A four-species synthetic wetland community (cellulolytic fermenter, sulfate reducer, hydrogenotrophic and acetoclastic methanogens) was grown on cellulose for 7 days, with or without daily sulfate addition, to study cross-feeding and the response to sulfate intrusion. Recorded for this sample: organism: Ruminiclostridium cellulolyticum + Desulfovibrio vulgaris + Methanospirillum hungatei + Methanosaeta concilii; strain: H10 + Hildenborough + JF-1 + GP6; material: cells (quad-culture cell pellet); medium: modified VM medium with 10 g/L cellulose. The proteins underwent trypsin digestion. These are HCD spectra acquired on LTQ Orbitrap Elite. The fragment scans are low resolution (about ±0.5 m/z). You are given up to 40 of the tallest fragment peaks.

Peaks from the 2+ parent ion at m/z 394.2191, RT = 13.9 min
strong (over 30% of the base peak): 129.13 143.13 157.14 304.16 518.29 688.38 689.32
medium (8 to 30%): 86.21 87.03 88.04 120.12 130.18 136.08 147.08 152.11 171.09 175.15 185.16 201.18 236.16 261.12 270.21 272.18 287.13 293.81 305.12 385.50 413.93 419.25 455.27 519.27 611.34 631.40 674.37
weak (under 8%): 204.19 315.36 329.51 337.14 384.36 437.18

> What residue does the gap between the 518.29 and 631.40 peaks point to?
Observed 113.11, residue mass 113.08, matched to leucine or isoleucine (L/I).

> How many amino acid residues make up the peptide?
7 residues.

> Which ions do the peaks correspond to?
ion	m/z
y1	175.15
y2	304.16
y3	419.25
y4	518.29
y5	631.40
y6	688.38
b2	157.14
b3	270.21
y2-NH3	287.13
a2	129.13
precursor-H2O 2+	385.50
imm(L/I)	86.21
y4 isotope	519.27
y6 isotope	689.32

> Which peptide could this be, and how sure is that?
VGIVDER (99%)